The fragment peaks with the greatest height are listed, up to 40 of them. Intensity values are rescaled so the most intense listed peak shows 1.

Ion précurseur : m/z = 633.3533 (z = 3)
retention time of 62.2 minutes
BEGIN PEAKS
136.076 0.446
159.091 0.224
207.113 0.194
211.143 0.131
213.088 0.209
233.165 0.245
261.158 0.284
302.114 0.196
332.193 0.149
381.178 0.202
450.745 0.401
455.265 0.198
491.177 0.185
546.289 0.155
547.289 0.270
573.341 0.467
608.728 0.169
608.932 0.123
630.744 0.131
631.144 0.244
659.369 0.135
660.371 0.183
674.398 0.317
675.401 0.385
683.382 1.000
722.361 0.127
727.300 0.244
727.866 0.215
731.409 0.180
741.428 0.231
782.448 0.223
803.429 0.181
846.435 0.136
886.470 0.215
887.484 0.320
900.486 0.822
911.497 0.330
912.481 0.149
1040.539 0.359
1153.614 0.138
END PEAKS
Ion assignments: 573.341 y5, 803.429 y7, 900.486 y8, 450.745 y8++, 261.158 b2, 741.428 b7, 1040.539 y10-H2O, 455.265 b9-H2O++, 233.165 a2
Assignment: FIKTPPGVSAPTEPLLCK (high)
Formula: C88H144N20O24S | Calculated mass: 1897.0383 Da | Backbone bonds with an ion: 5 of 17 | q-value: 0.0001 | Protein: RNA-binding motif, single-stranded-interacting protein 1 (Rbms1, Q91W59) | Protein positions: 205-222 | Species: Mus musculus | Residues the ladder does not order: F1-I2, K3-G7, V8-A10, T12-E13, P14-K18
Probable second peptide in the scan: QDTVWDIEEVPRPEGK (3+, m/z 633.31): 683.382 y6, 782.448 y7, 911.497 y8, 1153.614 y10

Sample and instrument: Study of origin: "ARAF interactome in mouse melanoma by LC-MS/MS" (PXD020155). This sample is of Mus musculus origin. Sample details: strain: NRAS-mutated mouse melanoma cells; material: cultured melanoma cells; medium: HAM F-12 with 10% fetal bovine serum; extract: anti-ARAF immunoprecipitation, on-bead tryptic digest. Proteins were proteolysed with trypsin. The peptide ions were fragmented by HCD; the mass spectrometer was Q Exactive HF-X.